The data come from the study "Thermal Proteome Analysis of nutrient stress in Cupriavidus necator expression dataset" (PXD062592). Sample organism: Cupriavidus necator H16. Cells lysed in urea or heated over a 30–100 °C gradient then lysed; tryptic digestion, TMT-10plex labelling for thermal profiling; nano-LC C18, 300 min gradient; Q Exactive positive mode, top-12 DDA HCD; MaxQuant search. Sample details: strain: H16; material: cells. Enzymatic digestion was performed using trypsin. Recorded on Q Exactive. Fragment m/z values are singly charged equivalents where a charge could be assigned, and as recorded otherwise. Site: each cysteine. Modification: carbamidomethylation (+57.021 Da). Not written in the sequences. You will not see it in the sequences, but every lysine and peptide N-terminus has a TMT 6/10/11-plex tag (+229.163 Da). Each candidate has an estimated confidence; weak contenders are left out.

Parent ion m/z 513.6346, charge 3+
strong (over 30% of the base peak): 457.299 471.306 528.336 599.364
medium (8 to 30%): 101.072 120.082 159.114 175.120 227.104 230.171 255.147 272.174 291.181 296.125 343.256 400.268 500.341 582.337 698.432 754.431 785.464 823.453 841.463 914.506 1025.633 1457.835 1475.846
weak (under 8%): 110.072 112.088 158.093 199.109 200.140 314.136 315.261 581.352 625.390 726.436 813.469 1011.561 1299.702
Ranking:
1. LNAAVQAALADPR	almost certain
Modifications: only the fixed ones; Calculated mass: 1537.8779 Da; Mass error: +2.6 ppm; Explained intensity: 48%; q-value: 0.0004; From protein: Tripartite tricarboxylate transporter substrate binding protein (DDK22_25505, A0A367PCN2); Residues: 269-281; Species: Cupriavidus necator; Measured neutral mass: 1537.882 Da
Fragment ions:
b3: 528.336
b2: 457.299
a3: 500.341
y2: 272.174
y8: 841.463
cleaved tag: 230.171
y1: 175.120
y8-H2O: 823.453
y2-NH3: 255.147
b1: 343.256
immonium Q: 101.072
a1: 315.261
y10: 1011.561
immonium R-NH3: 112.088
y1-NH3: 158.093